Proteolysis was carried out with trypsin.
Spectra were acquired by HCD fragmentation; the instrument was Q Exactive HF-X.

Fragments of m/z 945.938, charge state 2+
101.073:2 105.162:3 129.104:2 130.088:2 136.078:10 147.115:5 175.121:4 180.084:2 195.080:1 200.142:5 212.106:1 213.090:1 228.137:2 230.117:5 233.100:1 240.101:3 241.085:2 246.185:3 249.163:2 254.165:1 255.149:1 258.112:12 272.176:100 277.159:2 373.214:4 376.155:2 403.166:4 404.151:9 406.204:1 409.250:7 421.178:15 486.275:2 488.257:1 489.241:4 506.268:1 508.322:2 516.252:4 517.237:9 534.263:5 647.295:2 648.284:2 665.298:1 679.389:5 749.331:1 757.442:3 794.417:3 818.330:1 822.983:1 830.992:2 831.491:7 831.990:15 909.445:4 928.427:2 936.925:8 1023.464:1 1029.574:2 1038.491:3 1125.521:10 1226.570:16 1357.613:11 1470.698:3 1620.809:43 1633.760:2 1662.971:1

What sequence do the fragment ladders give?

The neutral mass is 1889.861 Da for the 2+ precursor at m/z 945.938.

Series: y; read from: C-terminus; start: water plus a proton (19.018):
y1 147.115: +128.097 = K
y2 246.185: +99.070 = V
y3 409.250: +163.065 = Y
y4 508.322: +99.072 = V
y6 679.389: +171.067 = a gap, perhaps G + N
y7 794.417: +115.028 = D
y8 909.445: +115.028 = D
y9 1038.491: +129.046 = E
y10 1125.521: +87.030 = S
y11 1226.570: +101.049 = T
y12 1357.613: +131.043 = M
y13 1470.698: +113.085 = L/I
y14 1633.760: +163.062 = Y
Remainder from the last y ion to MH+: 257.11 = a gap, perhaps A + W, or E + Q

b ions, from the N-terminus, starting at a proton (1.007):
b2 258.112: +257.105 = a gap, perhaps A + W, or E + Q
b3 421.178: +163.066 = Y
b4 534.263: +113.085 = L/I

Partial sequence: <257.105>YLMTSEDD<171.067>VYVK. Any L could be I.

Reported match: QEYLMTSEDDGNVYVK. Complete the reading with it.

257.105: QE, 257.101 by calculation
171.067: GN, 171.064 by calculation
Total: 1889.835 Da calculated, 1889.861 Da from the precursor.

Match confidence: 0.99
Peak annotations: 101.073 a1, 129.104 y1-H2O, 130.088 y1-NH3, 136.078 imm(Y), 147.115 y1, 230.117 a2, 233.100 int. MT, 240.101 b2-H2O, 241.085 b2-NH3, 246.185 y2, 249.163 int. YL-CO, 258.112 b2, 277.159 int. YL, 403.166 b3-H2O, 404.151 b3-NH3, 406.204 int. EYL, 409.250 y3, 421.178 b3, 506.268 a4, 508.322 y4, 516.252 b4-H2O, 517.237 b4-NH3, 534.263 b4, 647.295 b5-H2O, 648.284 b5-NH3, 679.389 y6, 749.331 b6-NH3, 794.417 y7, 909.445 y8, 936.925 parent-H2O++, 1038.491 y9, 1125.521 y10, 1226.570 y11, 1357.613 y12, 1470.698 y13, 1633.760 y14